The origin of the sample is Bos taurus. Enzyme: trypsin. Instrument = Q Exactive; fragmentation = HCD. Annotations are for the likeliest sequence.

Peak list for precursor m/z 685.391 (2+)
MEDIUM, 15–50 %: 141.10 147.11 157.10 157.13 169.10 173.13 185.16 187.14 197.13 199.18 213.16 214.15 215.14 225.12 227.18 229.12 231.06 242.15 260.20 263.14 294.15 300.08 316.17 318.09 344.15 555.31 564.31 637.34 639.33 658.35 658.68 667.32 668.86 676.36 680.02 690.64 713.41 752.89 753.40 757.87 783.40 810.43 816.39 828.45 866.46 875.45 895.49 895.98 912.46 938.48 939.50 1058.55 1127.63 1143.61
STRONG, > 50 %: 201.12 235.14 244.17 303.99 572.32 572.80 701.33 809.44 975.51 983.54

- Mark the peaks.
  147.11,y1 +K
244.17,y2 +P
713.41,y7
828.45,y8 +D
975.51,y9 +F
1143.61,y11 +PA
227.18,b2 +LL
810.43,y8-H2O
199.18,a2

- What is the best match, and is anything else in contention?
  LLPAFDTPTGIPK
Probability: 0.99
Competing matches: none

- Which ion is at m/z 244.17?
  It is y2 at m/z 244.17: the last 2 residues (PK), charge 1+.